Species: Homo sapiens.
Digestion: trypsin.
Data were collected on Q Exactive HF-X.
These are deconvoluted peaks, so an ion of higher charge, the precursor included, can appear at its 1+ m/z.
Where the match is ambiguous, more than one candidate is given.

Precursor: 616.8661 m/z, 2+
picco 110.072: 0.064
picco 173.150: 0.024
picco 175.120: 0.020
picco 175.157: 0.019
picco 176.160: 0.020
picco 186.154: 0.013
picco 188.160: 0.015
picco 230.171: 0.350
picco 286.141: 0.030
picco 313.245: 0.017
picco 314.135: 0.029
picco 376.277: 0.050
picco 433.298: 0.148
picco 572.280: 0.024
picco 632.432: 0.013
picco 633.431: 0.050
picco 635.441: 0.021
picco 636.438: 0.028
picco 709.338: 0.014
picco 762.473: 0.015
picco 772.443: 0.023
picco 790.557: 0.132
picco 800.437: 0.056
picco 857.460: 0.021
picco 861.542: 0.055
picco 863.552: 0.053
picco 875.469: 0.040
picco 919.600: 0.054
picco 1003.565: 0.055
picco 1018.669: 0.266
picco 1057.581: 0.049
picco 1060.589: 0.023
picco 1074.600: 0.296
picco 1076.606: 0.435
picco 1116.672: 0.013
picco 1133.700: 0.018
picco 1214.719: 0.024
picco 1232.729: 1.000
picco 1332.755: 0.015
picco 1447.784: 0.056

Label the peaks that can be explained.
376.277 y_1; 433.298 y_2; 790.557 y_3; 919.600 y_4; 1018.669 y_5; 1133.700 y_6; 314.135 b_3; 800.437 b_5; 857.460 b_6; 1116.672 y_6-NH3; 286.141 a_3; 772.443 a_5; 1232.729 prec; 230.171 tag ion

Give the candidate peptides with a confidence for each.
[Acetyl]-GDVEK[TMT6plex]GK[TMT6plex]
Confidence: 0.99
Next best: -

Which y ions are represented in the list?
y1, y2, y3, y4, y5 and y6.

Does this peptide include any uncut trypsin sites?
1 skipped, after K5.